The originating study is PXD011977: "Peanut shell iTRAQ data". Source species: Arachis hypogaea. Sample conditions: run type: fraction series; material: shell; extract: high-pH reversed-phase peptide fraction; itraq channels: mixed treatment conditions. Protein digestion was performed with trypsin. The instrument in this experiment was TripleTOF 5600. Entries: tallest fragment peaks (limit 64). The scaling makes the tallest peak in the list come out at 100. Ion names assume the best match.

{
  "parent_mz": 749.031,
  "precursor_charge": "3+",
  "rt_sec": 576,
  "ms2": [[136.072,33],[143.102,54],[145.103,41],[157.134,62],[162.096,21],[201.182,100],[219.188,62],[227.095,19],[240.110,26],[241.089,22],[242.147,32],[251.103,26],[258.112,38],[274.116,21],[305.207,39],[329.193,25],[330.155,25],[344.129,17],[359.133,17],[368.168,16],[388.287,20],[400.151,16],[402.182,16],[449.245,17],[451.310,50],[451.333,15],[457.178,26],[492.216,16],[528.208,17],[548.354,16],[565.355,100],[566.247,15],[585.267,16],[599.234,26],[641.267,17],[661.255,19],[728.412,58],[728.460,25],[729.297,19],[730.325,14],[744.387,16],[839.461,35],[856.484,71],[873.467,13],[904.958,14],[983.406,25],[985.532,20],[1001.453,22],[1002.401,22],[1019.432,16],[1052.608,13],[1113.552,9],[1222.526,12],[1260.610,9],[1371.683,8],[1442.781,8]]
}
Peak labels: [(451.31, "y1+"), (565.36, "y2+"), (728.41, "y3+"), (856.48, "y4+"), (985.53, "y5+"), (1113.55, "y6+"), (242.15, "b3+"), (730.33, "b9+"), (1019.43, "b12+"), (839.46, "y4-NH3+"), (157.13, "a2+"), (136.07, "imm. Y"), (305.21, "intact tag")]
ID: AIGSGSEGADSSLQEQYNK[iTRAQ8plex] (very likely)
Calculated mass: 2244.0813 Da; Intensity explained: 35%; Order not shown by the fragments: A1-G3, S4-A9, D10-S12